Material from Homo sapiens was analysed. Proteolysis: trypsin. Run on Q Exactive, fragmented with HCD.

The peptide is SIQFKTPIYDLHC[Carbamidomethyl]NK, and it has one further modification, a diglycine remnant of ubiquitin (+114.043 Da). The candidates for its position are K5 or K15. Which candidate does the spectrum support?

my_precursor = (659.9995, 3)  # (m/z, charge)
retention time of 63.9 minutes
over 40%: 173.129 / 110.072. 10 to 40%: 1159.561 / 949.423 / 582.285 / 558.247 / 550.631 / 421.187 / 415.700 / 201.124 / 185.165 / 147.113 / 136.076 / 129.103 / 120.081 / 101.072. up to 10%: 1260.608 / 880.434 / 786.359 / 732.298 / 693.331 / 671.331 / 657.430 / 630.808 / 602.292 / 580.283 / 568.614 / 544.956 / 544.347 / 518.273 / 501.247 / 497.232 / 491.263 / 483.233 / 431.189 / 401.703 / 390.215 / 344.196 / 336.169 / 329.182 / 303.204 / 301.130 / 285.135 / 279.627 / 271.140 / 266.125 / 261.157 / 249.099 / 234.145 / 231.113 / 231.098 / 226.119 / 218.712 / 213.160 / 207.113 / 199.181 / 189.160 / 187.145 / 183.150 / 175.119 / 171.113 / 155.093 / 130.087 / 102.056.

The modification sits at K5, so the peptide is SIQFK[GG]TPIYDLHC[Carbamidomethyl]NK. y3 at 421.187, y7 at 949.423 and y9 at 1159.561: consistent with K5, not with K15.

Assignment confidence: very strong
Labelled peaks:
  173.129 a2
  110.072 imm. H
  136.076 imm. Y
  201.124 b2
  101.072 imm. Q
  129.103 y1-H2O
  1159.561 y9
  949.423 y7
  120.081 imm. F
  421.187 y3
  558.247 y4
  147.113 y1
  329.182 b3
  671.331 y5
  786.359 y6
  580.283 y9 2+
  130.087 y1-NH3
  491.263 int. FK[GG]T
  344.196 int. K[GG]T
  390.215 int. FK[GG]
  1260.608 y10
  279.627 y4 2+
  880.434 y13-H2O 2+
  630.808 y10 2+
  261.157 y2
  336.169 y5 2+
  518.273 int. QFK[GG]